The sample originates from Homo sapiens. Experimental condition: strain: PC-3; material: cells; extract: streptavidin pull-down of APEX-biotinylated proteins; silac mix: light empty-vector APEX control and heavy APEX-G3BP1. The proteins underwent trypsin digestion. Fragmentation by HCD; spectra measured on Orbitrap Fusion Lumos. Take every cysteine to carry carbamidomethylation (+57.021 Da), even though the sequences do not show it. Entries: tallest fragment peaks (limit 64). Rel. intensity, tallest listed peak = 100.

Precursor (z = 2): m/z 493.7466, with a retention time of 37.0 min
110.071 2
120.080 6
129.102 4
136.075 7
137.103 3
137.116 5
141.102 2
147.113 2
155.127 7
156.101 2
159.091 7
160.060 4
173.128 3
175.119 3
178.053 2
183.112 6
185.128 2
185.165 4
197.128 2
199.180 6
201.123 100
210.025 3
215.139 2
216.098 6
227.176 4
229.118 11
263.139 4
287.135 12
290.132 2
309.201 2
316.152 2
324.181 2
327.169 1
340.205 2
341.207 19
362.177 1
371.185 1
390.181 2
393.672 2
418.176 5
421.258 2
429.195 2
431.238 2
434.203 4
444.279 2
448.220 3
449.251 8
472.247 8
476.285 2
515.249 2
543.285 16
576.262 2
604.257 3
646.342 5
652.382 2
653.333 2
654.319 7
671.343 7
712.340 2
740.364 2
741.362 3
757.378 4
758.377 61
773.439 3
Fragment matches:
137.116 y1-H2O
155.127 y1
159.091 imm(W)
201.123 a2
216.098 internal SQ
229.118 b2
287.135 internal SQA
316.152 b3
324.181 y2-NH3
341.207 y2
418.176 internal SQAM
472.247 y3
515.249 b5
543.285 y4
654.319 y5-NH3
671.343 y5
740.364 y6-H2O
758.377 y6
Best hit: DLSQAMWK(+8) (99%)
Modified residues: a heavy SILAC label on K8 | Elemental formula: C37[13C]6H67N9[15N]2O13S | Intensity explained: 67% | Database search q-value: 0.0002 | Protein match: Unconventional myosin-Ib (MYO1B, O43795) | Protein positions: 537-544 | Species: Homo sapiens | Precursor neutral mass: 985.479 Da